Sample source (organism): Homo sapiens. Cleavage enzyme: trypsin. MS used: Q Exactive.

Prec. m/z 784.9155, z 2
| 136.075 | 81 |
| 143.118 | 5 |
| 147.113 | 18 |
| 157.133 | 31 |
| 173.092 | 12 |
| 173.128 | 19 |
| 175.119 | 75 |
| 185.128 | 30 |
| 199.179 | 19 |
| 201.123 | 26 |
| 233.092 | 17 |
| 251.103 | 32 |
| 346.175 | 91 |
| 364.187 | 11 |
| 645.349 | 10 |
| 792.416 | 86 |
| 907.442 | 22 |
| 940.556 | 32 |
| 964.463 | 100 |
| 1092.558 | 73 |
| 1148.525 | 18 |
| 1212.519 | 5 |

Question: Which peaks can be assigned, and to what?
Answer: 136.075 (imm Y); 173.128 (int(SL-CO)); 175.119 (y1+); 201.123 (int(SL)); 233.092 (b2-H2O+); 251.103 (b2+); 346.175 (b3-H2O+); 364.187 (b3+); 645.349 (y5+); 792.416 (y6+); 907.442 (y7+); 964.463 (y8+); 1092.558 (y9+)

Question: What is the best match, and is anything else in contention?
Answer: YSLIKGN(+0.98)FHAVYR
Match probability: 99%

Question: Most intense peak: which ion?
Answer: m/z 964.463, ion y8+, the last 8 residues (GNFHAVYR), charge 1+.

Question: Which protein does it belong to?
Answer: Protein S100-A8 (S100A8, P05109), residues 19 to 31.

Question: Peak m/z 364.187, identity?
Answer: At m/z 364.187: b3+, corresponding to the first 3 residues (YSL), charge 1+.

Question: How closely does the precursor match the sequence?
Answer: With a calculated m/z of 784.9146, the error comes to +1.1 ppm.